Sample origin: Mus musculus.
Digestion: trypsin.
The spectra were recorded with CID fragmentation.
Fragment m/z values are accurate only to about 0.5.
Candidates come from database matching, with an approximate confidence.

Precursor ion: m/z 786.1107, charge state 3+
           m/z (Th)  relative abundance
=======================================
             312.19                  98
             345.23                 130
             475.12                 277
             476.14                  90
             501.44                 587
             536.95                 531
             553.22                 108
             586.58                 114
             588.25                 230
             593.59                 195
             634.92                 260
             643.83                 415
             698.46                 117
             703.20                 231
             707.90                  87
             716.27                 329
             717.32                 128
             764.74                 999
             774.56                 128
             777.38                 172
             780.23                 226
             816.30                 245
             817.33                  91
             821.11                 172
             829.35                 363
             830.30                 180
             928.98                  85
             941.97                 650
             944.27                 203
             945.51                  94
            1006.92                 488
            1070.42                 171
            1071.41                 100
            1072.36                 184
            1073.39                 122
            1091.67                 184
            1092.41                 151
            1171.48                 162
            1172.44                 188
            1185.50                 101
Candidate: [+229.1629]-MNIQNISIVLSPTVQISNR (low, 45%); else [+229.1629]-DGVTPIK[+229.1629]DLTAHFRGDR (very low, 5%)
More than one peptide fits the precursor and some of the fragments.
Measured neutral mass: 2355.310 Da
Annotated peaks, assuming the first: y17^2+ at 941.97; y9^2+ at 501.44; y6 or b4 at 716.27; b2 at 475.12; b3 at 588.25; precursor-H2O^3+ at 780.23; b18^2+ at 1091.67; y15^2+ or b13^2+ at 821.11; y7 at 817.33; b2 13C at 476.14